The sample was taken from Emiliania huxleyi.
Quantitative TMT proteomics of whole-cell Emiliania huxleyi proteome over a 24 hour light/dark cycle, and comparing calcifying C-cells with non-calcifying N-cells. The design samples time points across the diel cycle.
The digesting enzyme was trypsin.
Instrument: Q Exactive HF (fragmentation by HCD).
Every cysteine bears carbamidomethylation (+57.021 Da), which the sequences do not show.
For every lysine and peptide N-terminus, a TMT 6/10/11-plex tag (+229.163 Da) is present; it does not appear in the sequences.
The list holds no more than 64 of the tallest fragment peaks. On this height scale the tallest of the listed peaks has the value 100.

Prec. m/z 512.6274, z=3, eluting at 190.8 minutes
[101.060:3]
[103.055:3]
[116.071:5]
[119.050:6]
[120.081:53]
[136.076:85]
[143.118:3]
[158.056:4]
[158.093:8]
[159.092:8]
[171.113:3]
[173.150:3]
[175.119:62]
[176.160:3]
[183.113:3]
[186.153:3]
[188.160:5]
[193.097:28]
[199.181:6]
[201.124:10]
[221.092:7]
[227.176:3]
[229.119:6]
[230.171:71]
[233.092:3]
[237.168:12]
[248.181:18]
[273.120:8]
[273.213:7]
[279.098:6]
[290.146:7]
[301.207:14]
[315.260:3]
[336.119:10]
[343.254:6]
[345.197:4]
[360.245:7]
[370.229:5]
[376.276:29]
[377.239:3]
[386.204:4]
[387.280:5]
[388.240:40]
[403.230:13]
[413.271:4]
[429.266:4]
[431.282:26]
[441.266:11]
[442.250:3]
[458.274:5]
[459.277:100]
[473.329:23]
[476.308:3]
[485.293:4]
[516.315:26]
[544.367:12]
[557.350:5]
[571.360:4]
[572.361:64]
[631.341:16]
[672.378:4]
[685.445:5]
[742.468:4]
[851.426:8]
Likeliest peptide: ASAILGYDLLDR (prob. 0.99)
Modified residues: only the fixed ones; Molecular formula: C66[13C]4H115N16[15N]O21; Calculated monoisotopic mass: 1534.8558 Da; Precursor mass error: +3.0 ppm; Measured neutral mass: 1534.860 Da; Order not fixed by the main ion series: none
Labelled peaks: immonium Y 136.076, internal-LG-CO 143.118, y1-NH3 158.093, internal-LG 171.113, y1 175.119, internal-GY-CO 193.097, internal-IL-CO 199.181, internal-DL-CO 201.124, internal-GY 221.092, internal-IL 227.176, internal-DL 229.119, tag ion 230.171, y2-NH3 273.120, a1 273.213, internal-YD 279.098, y2 290.146, b1 301.207, internal-GYD 336.119, a2 360.245, b2-H2O 370.229, y3-NH3 386.204, b2 388.240, y3 403.230, a3 431.282, b3-H2O 441.266, b3 459.277, y4 516.315, a4 544.367, b4 572.361, y5 631.341, b5 685.445, b6 742.468, y7 851.426